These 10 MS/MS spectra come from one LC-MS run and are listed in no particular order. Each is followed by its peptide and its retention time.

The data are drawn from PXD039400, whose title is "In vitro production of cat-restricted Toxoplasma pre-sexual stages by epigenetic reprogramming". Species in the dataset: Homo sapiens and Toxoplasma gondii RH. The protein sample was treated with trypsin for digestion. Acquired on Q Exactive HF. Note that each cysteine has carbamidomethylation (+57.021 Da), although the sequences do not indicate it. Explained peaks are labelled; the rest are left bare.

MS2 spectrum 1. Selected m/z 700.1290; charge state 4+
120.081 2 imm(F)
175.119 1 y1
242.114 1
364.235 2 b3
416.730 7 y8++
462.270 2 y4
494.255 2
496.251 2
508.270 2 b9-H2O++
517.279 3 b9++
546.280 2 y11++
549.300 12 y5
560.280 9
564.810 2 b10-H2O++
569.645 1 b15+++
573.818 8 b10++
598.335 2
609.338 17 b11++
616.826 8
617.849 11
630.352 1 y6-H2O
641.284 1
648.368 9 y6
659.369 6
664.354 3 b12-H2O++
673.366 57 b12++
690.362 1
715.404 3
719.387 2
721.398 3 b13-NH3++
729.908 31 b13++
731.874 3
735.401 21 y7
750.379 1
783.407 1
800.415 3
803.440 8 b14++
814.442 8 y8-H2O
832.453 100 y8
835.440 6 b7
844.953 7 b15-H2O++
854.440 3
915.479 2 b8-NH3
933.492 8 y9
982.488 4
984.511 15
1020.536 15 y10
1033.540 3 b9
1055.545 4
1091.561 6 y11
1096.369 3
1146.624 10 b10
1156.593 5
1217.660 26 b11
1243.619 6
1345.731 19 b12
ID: LLHAERDPTLAQLFTASTPSVSSSLR, probability 99%
Retention time: 210.6 min

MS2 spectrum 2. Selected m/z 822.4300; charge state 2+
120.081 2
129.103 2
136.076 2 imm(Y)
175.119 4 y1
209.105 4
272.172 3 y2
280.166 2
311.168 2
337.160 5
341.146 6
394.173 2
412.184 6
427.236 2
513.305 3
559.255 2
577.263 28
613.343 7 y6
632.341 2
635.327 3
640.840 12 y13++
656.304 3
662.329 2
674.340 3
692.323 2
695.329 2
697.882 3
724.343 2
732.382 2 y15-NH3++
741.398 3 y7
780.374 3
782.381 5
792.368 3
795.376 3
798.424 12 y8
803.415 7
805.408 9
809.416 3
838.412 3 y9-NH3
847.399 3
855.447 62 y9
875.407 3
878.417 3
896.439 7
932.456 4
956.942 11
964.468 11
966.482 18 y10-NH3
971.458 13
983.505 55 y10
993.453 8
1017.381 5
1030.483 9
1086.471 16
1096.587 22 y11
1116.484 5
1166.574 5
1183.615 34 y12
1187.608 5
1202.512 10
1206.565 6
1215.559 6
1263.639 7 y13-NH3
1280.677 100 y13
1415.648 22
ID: YSLPSLQGGQGGNLPR, probability 99%
Retention time: 105.0 min

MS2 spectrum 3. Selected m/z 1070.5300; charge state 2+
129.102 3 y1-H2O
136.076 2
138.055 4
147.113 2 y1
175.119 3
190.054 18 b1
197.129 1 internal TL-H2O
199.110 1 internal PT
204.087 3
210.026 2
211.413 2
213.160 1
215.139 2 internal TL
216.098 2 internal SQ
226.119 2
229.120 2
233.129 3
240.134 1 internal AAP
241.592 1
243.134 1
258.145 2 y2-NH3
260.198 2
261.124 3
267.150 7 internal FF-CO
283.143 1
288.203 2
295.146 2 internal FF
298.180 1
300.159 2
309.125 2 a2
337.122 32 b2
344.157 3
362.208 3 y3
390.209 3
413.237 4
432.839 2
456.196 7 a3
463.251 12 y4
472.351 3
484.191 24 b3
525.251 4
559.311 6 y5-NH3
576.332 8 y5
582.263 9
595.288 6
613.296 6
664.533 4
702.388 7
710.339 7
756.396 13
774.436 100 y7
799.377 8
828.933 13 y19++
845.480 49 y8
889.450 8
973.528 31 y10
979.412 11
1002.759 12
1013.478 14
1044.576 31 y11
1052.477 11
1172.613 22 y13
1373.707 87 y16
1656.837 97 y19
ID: [+42.0106]-M[+15.9949]FFPSVGGSGAAGAAPTLTSQK, probability 99%
Retention time: 164.8 min

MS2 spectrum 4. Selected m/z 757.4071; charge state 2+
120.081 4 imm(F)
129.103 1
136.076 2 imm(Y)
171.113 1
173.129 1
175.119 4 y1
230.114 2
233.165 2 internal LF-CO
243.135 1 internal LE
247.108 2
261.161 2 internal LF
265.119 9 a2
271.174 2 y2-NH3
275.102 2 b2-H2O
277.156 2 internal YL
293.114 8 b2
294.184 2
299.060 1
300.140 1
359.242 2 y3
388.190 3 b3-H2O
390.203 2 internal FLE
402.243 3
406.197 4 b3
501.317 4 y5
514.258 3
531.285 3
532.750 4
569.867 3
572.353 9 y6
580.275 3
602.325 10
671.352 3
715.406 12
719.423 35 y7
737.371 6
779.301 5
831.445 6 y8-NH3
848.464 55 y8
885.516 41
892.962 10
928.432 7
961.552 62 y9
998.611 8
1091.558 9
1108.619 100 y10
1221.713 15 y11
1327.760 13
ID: EYLFLEFAAAALR, probability 99%
Retention time: 357.5 min

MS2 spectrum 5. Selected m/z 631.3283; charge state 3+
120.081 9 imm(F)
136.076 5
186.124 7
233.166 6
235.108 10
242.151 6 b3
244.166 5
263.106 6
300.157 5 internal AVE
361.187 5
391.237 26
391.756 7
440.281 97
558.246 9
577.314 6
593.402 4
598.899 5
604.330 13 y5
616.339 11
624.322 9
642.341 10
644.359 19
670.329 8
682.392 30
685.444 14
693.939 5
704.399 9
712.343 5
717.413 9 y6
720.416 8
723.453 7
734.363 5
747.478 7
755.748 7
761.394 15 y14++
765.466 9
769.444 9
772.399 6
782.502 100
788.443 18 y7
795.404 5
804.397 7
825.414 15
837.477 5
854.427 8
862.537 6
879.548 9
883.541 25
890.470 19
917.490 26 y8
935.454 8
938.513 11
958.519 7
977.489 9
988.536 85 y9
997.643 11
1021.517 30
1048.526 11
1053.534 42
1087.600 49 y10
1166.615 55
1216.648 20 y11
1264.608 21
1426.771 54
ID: AAVESFAEVAEALKEAEK, probability 99%
Retention time: 221.8 min

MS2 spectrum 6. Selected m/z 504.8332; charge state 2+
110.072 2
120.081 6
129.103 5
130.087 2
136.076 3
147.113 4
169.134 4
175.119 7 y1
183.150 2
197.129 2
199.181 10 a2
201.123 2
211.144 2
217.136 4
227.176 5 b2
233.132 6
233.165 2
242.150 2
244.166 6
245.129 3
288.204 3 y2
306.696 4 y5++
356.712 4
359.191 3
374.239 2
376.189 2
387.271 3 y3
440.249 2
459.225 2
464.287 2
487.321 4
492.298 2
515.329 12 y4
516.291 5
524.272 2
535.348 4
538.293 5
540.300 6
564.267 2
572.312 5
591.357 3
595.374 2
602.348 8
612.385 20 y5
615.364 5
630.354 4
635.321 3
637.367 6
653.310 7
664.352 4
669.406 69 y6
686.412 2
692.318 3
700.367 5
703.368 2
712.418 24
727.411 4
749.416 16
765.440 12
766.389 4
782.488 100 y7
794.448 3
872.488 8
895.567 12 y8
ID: LLLGPQVIR, probability 99%
Retention time: 121.5 min

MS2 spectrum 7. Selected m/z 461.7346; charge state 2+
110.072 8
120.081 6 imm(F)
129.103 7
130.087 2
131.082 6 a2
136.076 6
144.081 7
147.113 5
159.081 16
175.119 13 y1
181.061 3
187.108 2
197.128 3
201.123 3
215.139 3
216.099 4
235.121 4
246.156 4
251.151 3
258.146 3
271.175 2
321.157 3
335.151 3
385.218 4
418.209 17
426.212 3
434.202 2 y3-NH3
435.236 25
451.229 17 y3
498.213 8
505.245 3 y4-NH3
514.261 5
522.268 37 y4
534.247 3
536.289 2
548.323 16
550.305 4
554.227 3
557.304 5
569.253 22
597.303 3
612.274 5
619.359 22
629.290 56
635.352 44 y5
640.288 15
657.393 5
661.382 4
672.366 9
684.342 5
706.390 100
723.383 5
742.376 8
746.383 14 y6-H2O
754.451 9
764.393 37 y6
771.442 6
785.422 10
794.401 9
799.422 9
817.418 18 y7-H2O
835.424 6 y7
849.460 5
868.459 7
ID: SAELAFER, probability 99%
Retention time: 59.5 min

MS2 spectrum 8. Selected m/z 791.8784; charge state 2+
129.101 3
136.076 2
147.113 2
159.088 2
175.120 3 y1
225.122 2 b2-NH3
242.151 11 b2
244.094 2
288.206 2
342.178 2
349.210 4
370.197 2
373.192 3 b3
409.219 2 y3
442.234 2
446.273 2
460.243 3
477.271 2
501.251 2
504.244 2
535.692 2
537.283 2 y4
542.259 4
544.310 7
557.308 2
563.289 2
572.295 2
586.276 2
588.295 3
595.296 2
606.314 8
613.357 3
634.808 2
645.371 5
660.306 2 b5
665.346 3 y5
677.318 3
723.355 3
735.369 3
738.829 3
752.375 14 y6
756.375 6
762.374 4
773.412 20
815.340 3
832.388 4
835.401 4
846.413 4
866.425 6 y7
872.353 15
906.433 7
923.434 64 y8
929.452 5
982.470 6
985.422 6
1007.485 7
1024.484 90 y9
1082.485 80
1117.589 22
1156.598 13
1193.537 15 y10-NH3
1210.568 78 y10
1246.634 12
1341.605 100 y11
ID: LQMWTGNSQQFSR, probability 99%
Retention time: 87.2 min

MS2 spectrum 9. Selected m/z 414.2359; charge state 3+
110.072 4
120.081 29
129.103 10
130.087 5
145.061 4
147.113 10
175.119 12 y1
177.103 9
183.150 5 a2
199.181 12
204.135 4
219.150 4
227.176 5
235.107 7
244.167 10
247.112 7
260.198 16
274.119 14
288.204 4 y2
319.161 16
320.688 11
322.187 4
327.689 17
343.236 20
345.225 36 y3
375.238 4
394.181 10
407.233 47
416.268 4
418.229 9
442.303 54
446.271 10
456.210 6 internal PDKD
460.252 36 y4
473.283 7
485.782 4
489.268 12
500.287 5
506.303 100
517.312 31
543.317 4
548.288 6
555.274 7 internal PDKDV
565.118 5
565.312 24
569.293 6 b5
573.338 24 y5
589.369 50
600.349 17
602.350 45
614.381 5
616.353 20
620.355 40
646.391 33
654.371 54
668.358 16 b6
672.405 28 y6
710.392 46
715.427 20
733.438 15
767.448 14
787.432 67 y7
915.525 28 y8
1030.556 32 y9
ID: LPDKDVIDGIR, probability 99%
Retention time: 67.6 min

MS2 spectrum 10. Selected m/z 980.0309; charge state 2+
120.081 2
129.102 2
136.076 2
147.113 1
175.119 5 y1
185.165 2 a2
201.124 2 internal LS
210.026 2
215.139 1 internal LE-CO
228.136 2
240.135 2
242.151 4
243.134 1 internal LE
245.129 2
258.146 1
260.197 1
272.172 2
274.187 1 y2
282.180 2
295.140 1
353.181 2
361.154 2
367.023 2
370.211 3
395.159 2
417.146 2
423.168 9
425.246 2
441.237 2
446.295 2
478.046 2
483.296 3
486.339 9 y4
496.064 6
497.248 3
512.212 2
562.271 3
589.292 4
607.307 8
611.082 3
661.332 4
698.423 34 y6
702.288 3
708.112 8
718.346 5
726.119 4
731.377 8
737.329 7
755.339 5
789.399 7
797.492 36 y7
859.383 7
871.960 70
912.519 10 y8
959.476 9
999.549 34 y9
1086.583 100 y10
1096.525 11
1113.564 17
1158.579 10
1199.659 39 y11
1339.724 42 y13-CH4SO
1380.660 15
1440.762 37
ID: VILETGM[+15.9949]LSSDVPDLVVR, probability 99%
Retention time: 198.8 min